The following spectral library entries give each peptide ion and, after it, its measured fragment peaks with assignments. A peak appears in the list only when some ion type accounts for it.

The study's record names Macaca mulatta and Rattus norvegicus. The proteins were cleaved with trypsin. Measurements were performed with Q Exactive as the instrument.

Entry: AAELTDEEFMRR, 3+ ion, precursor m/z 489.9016
102.055	31	Imm-E
112.087	8	Imm-R-17
115.087	95	a2
120.081	18	Imm-F
143.081	79	b2
173.092	19	internal AE-28
175.119	43	y1
187.144	5	internal LT-28
189.087	4	internal TD-28
197.128	21	internal LT-18
201.086	17	internal AE
215.138	30	internal LT
217.081	11	internal TD
225.123	5	internal EL-18
243.132	11	internal EL
244.128	8	a3
245.076	4	internal DE
272.123	20	b3
305.164	12	y4(2+)
314.195	4	y2-17
346.124	4	internal TDE
369.689	16	y5(2+)
425.201	10	y6-18(2+)
434.209	86	y6(2+)
445.234	8	y3-17
491.722	24	y7(2+)
533.244	5	y8-18(2+)
542.247	79	y8(2+)
589.781	8	y9-18(2+)
592.302	16	y4-17
598.788	100	y9(2+)
609.326	6	y4
654.303	52	y10-18(2+)
663.309	95	y10(2+)
698.827	35	y11(2+)
721.345	13	y5-17
850.385	10	y6-17
965.413	11	y7-17
1066.454	13	y8-17
Match probability: 99%

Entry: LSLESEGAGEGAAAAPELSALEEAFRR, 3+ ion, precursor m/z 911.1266
200.102	9	internal GAA
201.122	18	b2
244.091	16	internal GEG
258.107	7	internal EGA
296.193	22	b3-18
312.152	8	internal SLE-18
329.142	6	internal EGAA
330.165	15	internal SLE
345.138	9	internal SEGA
443.249	7	b4
709.371	19	y12(2+)
744.888	10	y13(2+)
780.407	14	y14(2+)
815.926	21	y15(2+)
851.445	13	y16(2+)
879.956	67	y17(2+)
944.478	21	y18(2+)
972.987	92	y19(2+)
1008.508	30	y20(2+)
1037.017	100	y21(2+)
1092.534	8	y22-18(2+)
1101.537	34	y22(2+)
1136.047	7	y23-18(2+)
1145.053	64	y23(2+)
1200.573	7	y24-18(2+)
1209.577	22	y24(2+)
1400.700	13	y12-17
1417.737	7	y12
Match probability: 99%

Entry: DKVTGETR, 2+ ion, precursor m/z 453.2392
72.082	10	Imm-V
74.061	6	Imm-T
84.045	3	Imm-E-18
84.081	27	Imm-K-17
88.040	2	a1
101.108	1	Imm-K
102.055	1	Imm-E
112.087	4	Imm-R-17
158.092	1	y1-17
159.076	2	internal TG
175.119	11	y1
201.123	2	internal VT
226.119	41	b2-18
227.102	6	b2-17
244.130	30	b2
259.141	4	y2-17
276.167	26	y2
315.202	4	a3
325.187	13	b3-18
326.169	3	b3-17
343.198	22	b3
395.724	6	y7(2+)
405.206	1	y3
444.241	5	b4
462.230	18	y4
545.273	1	y5-18
546.253	2	y5-17
563.279	100	y5
644.332	4	y6-18
645.324	2	y6-17
662.347	73	y6
Match probability: 99%

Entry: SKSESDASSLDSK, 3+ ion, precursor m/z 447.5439
102.055	7	Imm-E
129.102	100	y1-18
130.086	14	y1-17
131.081	4	internal AS-28
141.065	8	internal AS-18
147.076	6	internal SS-28
147.112	23	y1
157.060	2	internal SS-18
159.076	12	internal AS
173.128	15	internal SL-28
175.071	9	internal SS
187.071	10	internal DA
189.086	9	internal SE-28
198.123	6	b2-18
199.107	2	b2-17
201.123	7	internal SL
203.065	5	internal SD
216.134	25	b2
217.081	11	internal SE
234.144	51	y2
285.154	4	b3-18
303.167	3	b3
308.632	2	b6-18(2+)
316.150	5	internal SLD
317.637	5	b6(2+)
331.160	4	y3-18
349.170	27	y3
403.182	6	y8-17(2+)
419.139	3	internal SESD
432.206	5	b4
462.254	21	y4
501.233	6	b5-18
519.239	4	b5
531.276	6	y5-18
549.286	41	y5
616.253	7	b6-18
618.307	7	y6-18
634.264	30	b6
636.319	43	y6
687.291	4	b7-18
705.301	8	b7
707.356	7	y7
891.397	4	y9-18
Match probability: 99%